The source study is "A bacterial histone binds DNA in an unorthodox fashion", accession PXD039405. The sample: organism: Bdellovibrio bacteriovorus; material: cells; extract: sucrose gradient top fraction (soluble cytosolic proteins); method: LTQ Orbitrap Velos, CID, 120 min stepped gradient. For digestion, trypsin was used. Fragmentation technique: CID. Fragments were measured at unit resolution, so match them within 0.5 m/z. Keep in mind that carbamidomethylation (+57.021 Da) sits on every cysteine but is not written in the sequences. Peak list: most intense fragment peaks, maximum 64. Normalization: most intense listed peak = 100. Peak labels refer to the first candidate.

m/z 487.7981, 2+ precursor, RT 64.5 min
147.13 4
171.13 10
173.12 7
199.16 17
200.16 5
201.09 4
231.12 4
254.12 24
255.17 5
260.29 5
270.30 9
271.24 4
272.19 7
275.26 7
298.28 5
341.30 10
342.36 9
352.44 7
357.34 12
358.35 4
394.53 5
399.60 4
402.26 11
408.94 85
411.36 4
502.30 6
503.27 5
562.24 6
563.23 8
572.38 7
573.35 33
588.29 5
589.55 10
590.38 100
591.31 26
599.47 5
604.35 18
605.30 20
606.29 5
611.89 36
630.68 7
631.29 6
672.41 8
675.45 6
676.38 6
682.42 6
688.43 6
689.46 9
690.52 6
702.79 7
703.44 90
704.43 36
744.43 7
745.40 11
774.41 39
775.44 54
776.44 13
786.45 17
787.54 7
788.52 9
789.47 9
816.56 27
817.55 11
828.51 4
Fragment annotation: {"147.13": "y(1)+", "254.12": "b(3)-H2O+", "272.19": "b(3)+", "275.26": "y(2)+", "408.94": "y(7)++", "572.38": "y(5)-H2O+", "590.38": "y(5)+", "591.31": "y(5)+ M+1", "672.41": "a(7)+", "682.42": "b(7)-H2O+", "703.44": "y(6)+", "704.43": "y(6)+ M+1", "816.56": "y(7)+", "817.55": "y(7)+ M+1", "828.51": "b(8)+"}
Peptide matches: {"ASLIDSLKK": "near certain"}
Modifications: none; Monoisotopic mass: 973.5808 Da; Error: +0.9 ppm; Intensity explained: 46%; Cleavages seen: 5 of 8; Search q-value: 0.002; Protein's organism: Bdellovibrio bacteriovorus